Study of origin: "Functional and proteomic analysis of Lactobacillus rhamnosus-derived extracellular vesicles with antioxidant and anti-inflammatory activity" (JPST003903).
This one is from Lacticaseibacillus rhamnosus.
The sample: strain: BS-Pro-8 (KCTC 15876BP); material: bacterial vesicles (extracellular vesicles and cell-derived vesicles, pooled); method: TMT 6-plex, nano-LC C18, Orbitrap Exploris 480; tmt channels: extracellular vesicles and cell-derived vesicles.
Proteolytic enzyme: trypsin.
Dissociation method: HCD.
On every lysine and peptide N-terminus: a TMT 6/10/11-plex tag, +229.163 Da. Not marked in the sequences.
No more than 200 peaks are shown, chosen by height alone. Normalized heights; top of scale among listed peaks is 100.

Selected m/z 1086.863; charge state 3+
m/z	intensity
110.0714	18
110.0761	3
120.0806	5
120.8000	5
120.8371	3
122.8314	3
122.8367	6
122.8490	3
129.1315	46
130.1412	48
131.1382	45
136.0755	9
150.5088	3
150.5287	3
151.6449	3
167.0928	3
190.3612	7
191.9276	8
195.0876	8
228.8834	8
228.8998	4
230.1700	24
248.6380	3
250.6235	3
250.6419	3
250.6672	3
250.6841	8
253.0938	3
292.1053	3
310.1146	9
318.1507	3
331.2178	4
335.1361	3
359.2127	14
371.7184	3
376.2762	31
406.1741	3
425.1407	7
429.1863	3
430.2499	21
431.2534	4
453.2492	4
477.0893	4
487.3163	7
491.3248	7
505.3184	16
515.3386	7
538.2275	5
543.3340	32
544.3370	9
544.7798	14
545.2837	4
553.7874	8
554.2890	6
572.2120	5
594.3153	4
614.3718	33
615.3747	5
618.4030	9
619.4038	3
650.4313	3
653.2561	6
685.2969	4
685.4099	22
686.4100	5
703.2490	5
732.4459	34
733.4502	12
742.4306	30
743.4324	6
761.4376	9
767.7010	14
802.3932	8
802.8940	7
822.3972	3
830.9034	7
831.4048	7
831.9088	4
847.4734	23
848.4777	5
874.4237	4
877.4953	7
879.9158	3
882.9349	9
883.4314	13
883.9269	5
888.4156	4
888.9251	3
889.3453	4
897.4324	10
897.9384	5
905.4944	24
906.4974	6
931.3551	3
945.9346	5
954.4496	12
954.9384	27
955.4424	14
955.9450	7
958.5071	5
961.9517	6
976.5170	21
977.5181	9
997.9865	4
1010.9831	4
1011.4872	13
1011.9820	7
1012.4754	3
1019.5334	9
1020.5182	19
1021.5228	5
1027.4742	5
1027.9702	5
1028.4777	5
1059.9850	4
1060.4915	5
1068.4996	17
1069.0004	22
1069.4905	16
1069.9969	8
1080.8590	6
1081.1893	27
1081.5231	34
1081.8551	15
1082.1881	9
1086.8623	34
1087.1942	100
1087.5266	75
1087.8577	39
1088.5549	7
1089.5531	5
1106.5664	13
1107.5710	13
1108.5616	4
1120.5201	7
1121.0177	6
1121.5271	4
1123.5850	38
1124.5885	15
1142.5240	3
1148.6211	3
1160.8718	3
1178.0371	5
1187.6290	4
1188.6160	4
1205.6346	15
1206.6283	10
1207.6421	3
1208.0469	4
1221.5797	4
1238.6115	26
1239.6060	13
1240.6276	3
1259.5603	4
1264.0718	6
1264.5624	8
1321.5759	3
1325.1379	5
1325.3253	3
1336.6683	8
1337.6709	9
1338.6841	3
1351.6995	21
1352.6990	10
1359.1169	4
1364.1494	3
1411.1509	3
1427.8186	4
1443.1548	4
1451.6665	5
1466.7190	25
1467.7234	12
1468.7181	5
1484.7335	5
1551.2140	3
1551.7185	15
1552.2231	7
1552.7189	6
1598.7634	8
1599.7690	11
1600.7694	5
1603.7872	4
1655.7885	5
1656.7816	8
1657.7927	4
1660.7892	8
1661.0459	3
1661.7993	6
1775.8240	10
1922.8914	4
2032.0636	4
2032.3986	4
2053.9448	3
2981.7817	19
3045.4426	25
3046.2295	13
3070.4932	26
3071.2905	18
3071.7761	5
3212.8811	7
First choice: EAIAAGYNSVMFDGHDLDFEDNLEK, very strong
Calculated monoisotopic mass: 3257.5593 Da | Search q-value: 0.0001 | From protein: Class II fructose-1,6-bisphosphate aldolase (fba, A0A0D6UFA6) | Taxon: Lacticaseibacillus rhamnosus | Observed mass: 3257.567 Da | Residues the ladder does not order: none
Ion assignments: 1087.1942 (precursor+++ M+1), 1087.5266 (precursor+++ M+2), 130.1412 (reporter), 129.1315 (reporter), 131.1382 (reporter), 1087.8577 (precursor+++ M+3), 1123.5850 (y7), 1086.8623 (precursor+++), 1081.5231 (precursor-NH3+++ M+1), 732.4459 (y4), 614.3718 (b4), 543.3340 (b3), 376.2762 (y1), 742.4306 (b6), 1081.1893 (precursor-NH3+++), 1238.6115 (y8), 1466.7190 (y10), 905.4944 (b7), 230.1700 (tag ion), 847.4734 (y5), 1069.0004 (b18++ M+1), 685.4099 (b5), 976.5170 (y6), 430.2499 (b2), 1351.6995 (y9), 110.0714 (H immonium), 1068.4996 (b18++), 505.3184 (y2), 1205.6346 (b10), 1124.5885 (y7 M+1), 1081.8551 (precursor-NH3+++ M+2), 359.2127 (b1), 1107.5710 (b9 M+1), 1239.6060 (y8 M+1), 1106.5664 (b9), 954.4496 (b16++), 733.4502 (y4 M+1), 1467.7234 (y10 M+1), 1599.7690 (b13 M+1), 1206.6283 (b10 M+1), 1352.6990 (y9 M+1), 1775.8240 (y13), 1337.6709 (b11 M+1), 618.4030 (y3), 1082.1881 (precursor-NH3+++ M+3), 977.5181 (y6 M+1), 1019.5334 (b8), 310.1146 (DGH internal), 136.0755 (Y immonium), 544.3370 (b3 M+1), 802.3932 (y11++), 1656.7816 (b14 M+1), 553.7874 (y7-NH3++), 1660.7892 (y12), 1264.5624 (b21++ M+1), 1336.6683 (b11), 1598.7634 (b13), 195.0876 (GH internal), 1088.5549 (b9-H2O), 802.8940 (y11++ M+1), 877.4953 (a7), 831.4048 (y12++ M+1), 425.1407 (DGHD internal), 830.9034 (y12++), 515.3386 (a3), 1120.5201 (y17++), 906.4974 (b7 M+1), 1121.0177 (y17++ M+1), 961.9517 (y14++), 1661.7993 (y12 M+1), 1080.8590 (precursor-H2O+++), 1264.0718 (b21++), 554.2890 (y7-NH3++ M+1), 743.4324 (b6 M+1), 1089.5531 (b9-H2O M+1), 1027.4742 (y15++), 1468.7181 (y10 M+2), 848.4777 (y5 M+1), 945.9346 (b16-NH3++), 958.5071 (y6-H2O), 1600.7694 (b13 M+2), 120.0806 (F immonium), 1655.7885 (b14), 686.4100 (b5 M+1), 1027.9702 (y15++ M+1), 1028.4777 (y15++ M+2), 1060.4915 (b18-NH3++ M+1), 615.3747 (b4 M+1), 1657.7927 (b14 M+2), 1010.9831 (b17++), 1121.5271 (y17++ M+2), 431.2534 (b2 M+1), 1188.6160 (b10-NH3), 1221.5797 (y8-NH3), 1187.6290 (b10-H2O), 1059.9850 (b18-NH3++), 1922.8914 (y14), 1603.7872 (y11), 831.9088 (y12++ M+2), 331.2178 (a1), 888.4156 (y13++), 1338.6841 (b11 M+2), 888.9251 (y13++ M+1), 2053.9448 (y15), 253.0938 (HD internal), 822.3972 (y12-NH3++), 406.1741 (AGYN internal), 1207.6421 (b10 M+2), 619.4038 (y3 M+1), 167.0928 (GH-CO internal), 335.1361 (GYN internal), 318.1507 (SVM internal)